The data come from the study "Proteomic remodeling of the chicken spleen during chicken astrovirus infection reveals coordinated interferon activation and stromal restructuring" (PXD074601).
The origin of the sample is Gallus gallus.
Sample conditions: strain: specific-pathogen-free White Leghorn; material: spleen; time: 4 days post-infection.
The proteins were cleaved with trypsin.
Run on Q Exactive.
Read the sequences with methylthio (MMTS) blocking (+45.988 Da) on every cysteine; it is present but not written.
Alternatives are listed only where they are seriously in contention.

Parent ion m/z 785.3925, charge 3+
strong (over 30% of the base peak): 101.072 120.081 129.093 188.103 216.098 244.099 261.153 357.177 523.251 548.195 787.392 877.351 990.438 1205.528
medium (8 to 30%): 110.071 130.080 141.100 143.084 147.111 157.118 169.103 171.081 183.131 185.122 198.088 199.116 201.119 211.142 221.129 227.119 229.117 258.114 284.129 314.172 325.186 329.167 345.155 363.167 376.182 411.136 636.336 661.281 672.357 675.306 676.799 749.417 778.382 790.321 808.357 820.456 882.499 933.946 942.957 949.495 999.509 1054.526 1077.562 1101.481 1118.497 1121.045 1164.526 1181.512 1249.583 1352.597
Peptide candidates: {"IDQLEGDHQQIQEALIFDNK": 0.99}
Modifications: none; Chemical formula: C102H160N28O36; Monoisotopic mass: 2353.1550 Da; Share of listed intensity explained: 37%; Taxon: Gallus gallus
Annotation: 101.072 imm(Q) | 110.071 imm(H) | 120.081 imm(F) | 147.111 y1 | 229.117 b2 | 261.153 y2 | 314.172 internal EAL | 357.177 b3 | 376.182 y3 | 523.251 y4 | 636.336 y5 | 749.417 y6 | 820.456 y7 | 933.946 y16-H2O²⁺ | 942.957 y16²⁺ | 949.495 y8 | 999.509 y17²⁺ | 1054.526 y18-H2O²⁺ | 1077.562 y9 | 1121.045 y19²⁺ | 1164.526 b10